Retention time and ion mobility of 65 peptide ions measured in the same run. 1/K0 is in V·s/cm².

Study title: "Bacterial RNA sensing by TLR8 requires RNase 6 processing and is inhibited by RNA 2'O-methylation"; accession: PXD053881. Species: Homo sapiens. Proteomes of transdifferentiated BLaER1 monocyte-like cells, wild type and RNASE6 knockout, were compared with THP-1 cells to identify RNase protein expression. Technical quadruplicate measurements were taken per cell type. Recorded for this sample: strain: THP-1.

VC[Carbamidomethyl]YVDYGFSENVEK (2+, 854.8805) RT 55.5 min; 1/K0 = 1.071
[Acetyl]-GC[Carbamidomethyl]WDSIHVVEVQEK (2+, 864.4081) RT 58.5 min; 1/K0 = 1.114
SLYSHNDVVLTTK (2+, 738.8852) RT 28.9 min; 1/K0 = 1.025
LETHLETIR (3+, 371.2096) RT 22.2 min; 1/K0 = 0.756
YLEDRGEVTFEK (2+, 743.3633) RT 30.1 min; 1/K0 = 1.007
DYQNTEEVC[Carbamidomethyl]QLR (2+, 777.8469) RT 32.5 min; 1/K0 = 1.006
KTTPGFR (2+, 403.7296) RT 6.0 min; 1/K0 = 0.760
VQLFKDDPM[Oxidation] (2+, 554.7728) RT 34.4 min; 1/K0 = 0.869
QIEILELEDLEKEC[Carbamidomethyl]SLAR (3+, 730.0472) RT 79.2 min; 1/K0 = 0.990
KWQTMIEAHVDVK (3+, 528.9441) RT 41.6 min; 1/K0 = 0.823
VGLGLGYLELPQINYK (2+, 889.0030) RT 86.6 min; 1/K0 = 1.121
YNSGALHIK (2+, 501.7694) RT 12.9 min; 1/K0 = 0.854
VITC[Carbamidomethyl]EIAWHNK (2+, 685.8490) RT 31.8 min; 1/K0 = 0.984
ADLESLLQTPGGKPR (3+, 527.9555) RT 56.5 min; 1/K0 = 0.828
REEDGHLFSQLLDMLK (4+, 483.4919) RT 86.2 min; 1/K0 = 0.779
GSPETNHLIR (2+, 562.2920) RT 10.1 min; 1/K0 = 0.884
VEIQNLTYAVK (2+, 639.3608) RT 52.1 min; 1/K0 = 0.975
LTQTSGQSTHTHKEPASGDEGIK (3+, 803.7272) RT 6.7 min; 1/K0 = 0.994
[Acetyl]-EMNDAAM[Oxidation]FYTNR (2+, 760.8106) RT 56.0 min; 1/K0 = 0.985
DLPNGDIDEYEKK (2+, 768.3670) RT 33.4 min; 1/K0 = 1.026
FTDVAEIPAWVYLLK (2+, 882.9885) RT 91.8 min; 1/K0 = 1.116
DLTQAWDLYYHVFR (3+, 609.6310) RT 88.5 min; 1/K0 = 0.860
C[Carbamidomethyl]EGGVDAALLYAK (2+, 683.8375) RT 52.1 min; 1/K0 = 0.963
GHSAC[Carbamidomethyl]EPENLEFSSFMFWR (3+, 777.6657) RT 84.1 min; 1/K0 = 0.880
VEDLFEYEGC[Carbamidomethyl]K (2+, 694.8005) RT 51.8 min; 1/K0 = 0.975
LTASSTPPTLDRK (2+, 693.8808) RT 16.8 min; 1/K0 = 0.981
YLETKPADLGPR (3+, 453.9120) RT 25.3 min; 1/K0 = 0.765
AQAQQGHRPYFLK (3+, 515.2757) RT 12.4 min; 1/K0 = 0.833
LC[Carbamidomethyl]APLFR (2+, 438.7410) RT 44.8 min; 1/K0 = 0.835
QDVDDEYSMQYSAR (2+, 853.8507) RT 35.0 min; 1/K0 = 1.050
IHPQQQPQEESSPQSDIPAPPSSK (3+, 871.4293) RT 30.1 min; 1/K0 = 0.933
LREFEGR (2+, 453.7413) RT 8.0 min; 1/K0 = 0.779
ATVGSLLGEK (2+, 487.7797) RT 36.8 min; 1/K0 = 0.838
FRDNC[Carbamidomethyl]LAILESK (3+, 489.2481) RT 47.0 min; 1/K0 = 0.744
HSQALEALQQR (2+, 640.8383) RT 16.1 min; 1/K0 = 0.942
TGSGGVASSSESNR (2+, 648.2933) RT 2.9 min; 1/K0 = 0.901
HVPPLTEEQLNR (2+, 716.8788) RT 24.4 min; 1/K0 = 0.971
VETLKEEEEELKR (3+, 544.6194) RT 24.1 min; 1/K0 = 0.832
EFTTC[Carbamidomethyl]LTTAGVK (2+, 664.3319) RT 43.7 min; 1/K0 = 0.950
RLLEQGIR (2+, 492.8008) RT 13.6 min; 1/K0 = 0.855
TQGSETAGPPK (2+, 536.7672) RT 6.0 min; 1/K0 = 0.856
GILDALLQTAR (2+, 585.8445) RT 85.9 min; 1/K0 = 0.925
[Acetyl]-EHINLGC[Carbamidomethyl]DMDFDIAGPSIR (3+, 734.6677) RT 80.4 min; 1/K0 = 0.902
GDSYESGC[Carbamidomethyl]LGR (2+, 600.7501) RT 15.2 min; 1/K0 = 0.894
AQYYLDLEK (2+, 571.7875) RT 7.2 min; 1/K0 = 0.924
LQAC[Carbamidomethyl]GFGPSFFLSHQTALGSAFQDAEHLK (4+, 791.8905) RT 84.8 min; 1/K0 = 1.044
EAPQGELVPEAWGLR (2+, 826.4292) RT 72.5 min; 1/K0 = 1.047
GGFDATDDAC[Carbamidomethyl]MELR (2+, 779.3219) RT 50.7 min; 1/K0 = 1.013
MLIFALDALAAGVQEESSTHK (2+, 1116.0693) RT 88.2 min; 1/K0 = 1.355
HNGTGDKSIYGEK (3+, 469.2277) RT 6.4 min; 1/K0 = 0.783
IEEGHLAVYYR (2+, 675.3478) RT 32.5 min; 1/K0 = 0.982
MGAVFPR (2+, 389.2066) RT 41.3 min; 1/K0 = 0.773
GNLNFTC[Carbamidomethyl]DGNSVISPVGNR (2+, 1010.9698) RT 62.2 min; 1/K0 = 1.145
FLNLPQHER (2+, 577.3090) RT 26.5 min; 1/K0 = 0.923
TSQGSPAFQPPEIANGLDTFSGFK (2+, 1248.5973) RT 84.3 min; 1/K0 = 1.315
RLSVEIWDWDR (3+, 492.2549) RT 71.8 min; 1/K0 = 0.767
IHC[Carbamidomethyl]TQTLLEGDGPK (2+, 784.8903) RT 23.4 min; 1/K0 = 1.037
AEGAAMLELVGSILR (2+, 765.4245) RT 92.2 min; 1/K0 = 1.021
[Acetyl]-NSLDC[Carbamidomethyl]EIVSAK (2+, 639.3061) RT 42.6 min; 1/K0 = 0.945
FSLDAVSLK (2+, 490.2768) RT 62.0 min; 1/K0 = 0.825
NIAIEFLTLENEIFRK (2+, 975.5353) RT 91.6 min; 1/K0 = 1.218
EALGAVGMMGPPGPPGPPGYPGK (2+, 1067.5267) RT 69.8 min; 1/K0 = 1.197
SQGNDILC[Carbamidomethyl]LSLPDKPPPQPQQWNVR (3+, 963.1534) RT 75.4 min; 1/K0 = 1.005
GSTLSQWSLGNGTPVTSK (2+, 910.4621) RT 58.9 min; 1/K0 = 1.116
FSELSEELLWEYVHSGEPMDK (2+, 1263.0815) RT 84.6 min; 1/K0 = 1.425